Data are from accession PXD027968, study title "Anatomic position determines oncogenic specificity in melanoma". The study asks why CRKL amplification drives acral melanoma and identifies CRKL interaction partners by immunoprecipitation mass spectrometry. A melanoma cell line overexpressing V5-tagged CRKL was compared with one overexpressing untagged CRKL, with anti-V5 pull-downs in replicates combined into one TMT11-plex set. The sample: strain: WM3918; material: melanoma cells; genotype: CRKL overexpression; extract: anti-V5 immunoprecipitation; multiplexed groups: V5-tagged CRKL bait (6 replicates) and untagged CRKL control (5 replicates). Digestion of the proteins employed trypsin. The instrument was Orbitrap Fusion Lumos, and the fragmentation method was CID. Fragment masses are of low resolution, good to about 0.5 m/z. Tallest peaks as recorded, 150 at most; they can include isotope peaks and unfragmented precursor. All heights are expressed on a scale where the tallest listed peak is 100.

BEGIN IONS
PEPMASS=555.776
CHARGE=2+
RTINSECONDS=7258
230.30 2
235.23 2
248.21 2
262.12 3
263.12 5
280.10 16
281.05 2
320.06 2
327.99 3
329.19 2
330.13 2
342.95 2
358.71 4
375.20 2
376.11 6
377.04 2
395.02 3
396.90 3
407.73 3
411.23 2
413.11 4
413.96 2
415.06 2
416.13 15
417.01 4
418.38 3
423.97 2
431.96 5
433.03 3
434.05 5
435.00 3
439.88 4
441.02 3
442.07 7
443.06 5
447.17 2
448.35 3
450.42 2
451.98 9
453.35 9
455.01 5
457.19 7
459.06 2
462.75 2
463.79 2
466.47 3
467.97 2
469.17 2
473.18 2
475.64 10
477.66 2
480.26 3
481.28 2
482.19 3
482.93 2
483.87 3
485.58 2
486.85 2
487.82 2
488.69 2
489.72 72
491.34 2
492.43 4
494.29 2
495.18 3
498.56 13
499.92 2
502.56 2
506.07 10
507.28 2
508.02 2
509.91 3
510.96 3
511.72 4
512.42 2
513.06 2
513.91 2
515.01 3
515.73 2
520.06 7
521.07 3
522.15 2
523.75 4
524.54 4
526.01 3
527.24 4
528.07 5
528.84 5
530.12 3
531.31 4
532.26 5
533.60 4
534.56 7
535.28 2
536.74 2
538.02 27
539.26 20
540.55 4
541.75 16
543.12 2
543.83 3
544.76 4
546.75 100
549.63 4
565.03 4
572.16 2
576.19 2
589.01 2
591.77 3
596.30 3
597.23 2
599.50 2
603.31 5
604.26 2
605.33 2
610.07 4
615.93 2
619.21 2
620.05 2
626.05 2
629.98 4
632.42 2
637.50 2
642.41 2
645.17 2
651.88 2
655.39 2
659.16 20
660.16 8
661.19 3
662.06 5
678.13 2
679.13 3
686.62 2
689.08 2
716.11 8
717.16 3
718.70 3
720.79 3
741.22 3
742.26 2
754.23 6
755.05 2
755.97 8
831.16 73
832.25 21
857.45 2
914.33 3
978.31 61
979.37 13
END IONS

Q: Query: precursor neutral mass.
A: From (m/z − 1.00728) × 2 we get 1109.537 Da.

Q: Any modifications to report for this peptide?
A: Yes. Present: a TMT 6/10/11-plex tag on the N-terminus.

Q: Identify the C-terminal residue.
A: The residue is asparagine (N).

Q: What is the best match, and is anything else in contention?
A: [TMT6plex]-AMNLGDFN (high)

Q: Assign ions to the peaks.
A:
m/z 280.10: y2
m/z 395.02: y3
m/z 451.98: y4
m/z 679.13: y6
m/z 659.16: b4
m/z 716.11: b5
m/z 831.16: b6
m/z 978.31: b7
m/z 434.05: y4-H2O
m/z 528.07: b3-H2O
m/z 546.75: precursor-H2O++
m/z 660.16: b4 iso1
m/z 717.16: b5 iso1
m/z 832.25: b6 iso1
m/z 979.37: b7 iso1

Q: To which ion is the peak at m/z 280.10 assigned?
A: m/z 280.10 represents y2, namely the last 2 residues (FN), charge 1+.

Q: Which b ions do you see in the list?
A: b4, b5, b6 and b7.

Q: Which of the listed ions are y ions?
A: y2, y3, y4 and y6.